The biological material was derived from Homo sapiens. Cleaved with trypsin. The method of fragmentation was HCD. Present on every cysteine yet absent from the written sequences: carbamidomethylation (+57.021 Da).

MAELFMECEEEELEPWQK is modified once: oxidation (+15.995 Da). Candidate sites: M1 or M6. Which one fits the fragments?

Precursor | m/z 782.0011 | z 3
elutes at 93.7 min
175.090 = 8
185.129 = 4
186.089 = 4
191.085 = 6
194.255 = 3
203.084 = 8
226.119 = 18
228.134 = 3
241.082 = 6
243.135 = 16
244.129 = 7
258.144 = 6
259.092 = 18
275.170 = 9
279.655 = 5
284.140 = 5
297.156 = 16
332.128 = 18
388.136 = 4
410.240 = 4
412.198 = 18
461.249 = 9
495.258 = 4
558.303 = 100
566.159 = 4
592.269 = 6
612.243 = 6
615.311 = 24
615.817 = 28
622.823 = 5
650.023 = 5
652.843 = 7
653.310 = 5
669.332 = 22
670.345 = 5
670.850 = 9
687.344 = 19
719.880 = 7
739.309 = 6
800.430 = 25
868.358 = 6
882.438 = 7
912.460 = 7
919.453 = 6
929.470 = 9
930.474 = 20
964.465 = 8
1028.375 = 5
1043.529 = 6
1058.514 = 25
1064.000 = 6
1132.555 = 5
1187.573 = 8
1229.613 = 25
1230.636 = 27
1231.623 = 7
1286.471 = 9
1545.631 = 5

M6, not M1, is consistent with b2 at 203.084, b3 at 332.128 and b5 at 592.269. It sits on M6: MAELFM[+15.9949]ECEEEELEPWQK.

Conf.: 99%
What each peak is:
  175.090 a2
  203.084 b2
  241.082 EE-18 internal
  243.135 EL internal
  258.144 y2-17
  259.092 EE internal
  275.170 y2
  279.655 y4^2
  284.140 PW internal
  332.128 b3
  388.136 EEE internal
  412.198 PWQ internal
  461.249 y3
  558.303 y4
  566.159 M[+15.9949]ECE internal
  592.269 b5
  669.332 y5-18
  687.344 y5
  739.309 b6
  800.430 y6
  868.358 b7
  929.470 y7
  1028.375 b8
  1058.514 y8
  1187.573 y9
  1286.471 b10